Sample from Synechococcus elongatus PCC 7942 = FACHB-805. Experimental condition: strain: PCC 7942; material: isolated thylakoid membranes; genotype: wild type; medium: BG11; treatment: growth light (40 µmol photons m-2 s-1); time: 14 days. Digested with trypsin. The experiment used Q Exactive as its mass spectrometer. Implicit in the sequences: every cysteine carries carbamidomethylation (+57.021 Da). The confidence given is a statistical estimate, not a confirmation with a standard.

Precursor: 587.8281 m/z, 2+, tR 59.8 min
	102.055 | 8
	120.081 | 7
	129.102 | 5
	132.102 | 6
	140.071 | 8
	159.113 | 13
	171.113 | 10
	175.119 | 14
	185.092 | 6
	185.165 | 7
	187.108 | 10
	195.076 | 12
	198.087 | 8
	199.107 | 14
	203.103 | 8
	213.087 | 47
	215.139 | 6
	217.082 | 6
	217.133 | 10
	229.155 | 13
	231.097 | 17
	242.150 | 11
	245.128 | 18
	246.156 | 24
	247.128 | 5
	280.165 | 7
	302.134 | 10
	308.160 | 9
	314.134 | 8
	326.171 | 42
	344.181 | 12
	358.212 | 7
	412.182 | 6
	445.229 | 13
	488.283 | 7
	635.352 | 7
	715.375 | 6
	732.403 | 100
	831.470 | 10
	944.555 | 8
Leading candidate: ETLVPFLEAR - 0.99
PTMs: none; Molecular formula: C54H87N13O16; Precursor mass error: +1.9 ppm; Bond coverage: 7 of 9; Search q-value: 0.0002; Taxon: Synechococcus elongatus; Residues whose order the peaks leave open: E1-T2, L7-E8
What each peak is:
- y6, 732.403
- b2-H2O, 213.087
- b3-H2O, 326.171
- y2, 246.156
- internal PF, 245.128
- b2, 231.097
- y1, 175.119
- b3, 344.181
- y7, 831.470
- internal PF-CO, 217.133
- a1, 102.055
- a2, 203.103
- y8, 944.555
- y5, 635.352
- y4, 488.283
- internal PFL, 358.212
- immonium F, 120.081
- y6-NH3, 715.375
- internal TL, 215.139